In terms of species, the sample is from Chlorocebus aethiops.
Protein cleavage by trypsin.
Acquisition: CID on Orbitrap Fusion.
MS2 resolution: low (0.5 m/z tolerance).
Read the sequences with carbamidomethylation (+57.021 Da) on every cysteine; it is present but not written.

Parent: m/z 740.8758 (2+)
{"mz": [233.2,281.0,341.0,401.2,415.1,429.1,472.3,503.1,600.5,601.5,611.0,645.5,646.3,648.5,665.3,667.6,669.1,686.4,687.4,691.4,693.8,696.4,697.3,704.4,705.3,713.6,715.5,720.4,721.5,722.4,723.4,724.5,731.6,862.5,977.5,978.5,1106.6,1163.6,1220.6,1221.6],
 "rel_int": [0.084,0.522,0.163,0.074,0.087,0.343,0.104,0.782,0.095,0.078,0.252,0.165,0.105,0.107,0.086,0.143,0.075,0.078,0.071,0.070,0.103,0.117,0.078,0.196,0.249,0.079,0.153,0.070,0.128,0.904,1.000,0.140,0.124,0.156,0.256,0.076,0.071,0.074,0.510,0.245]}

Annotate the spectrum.
ion	m/z
a2	233.2
y3	401.2
y4	472.3
y5	600.5
y11++	611.0
y12++	667.6
y6	715.5
y7	862.5
y8	977.5
y8 13C	978.5
y9	1106.6
y10	1163.6
y11	1220.6
y11 13C	1221.6

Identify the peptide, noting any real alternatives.
FLGGEDFDQALLR
Confidence in the match: 0.99
Other contenders: nothing close

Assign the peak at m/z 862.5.
That's y7 at m/z 862.5, in other words the last 7 residues (FDQALLR), charge 1+.

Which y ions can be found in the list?
y3, y4, y5, y6, y7, y8, y9, y10, y11 and y12.

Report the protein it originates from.
Stress-70 protein, mitochondrial (HSPA9, A0A0D9RKY9, Chlorocebus sabaeus), residues 272 to 284.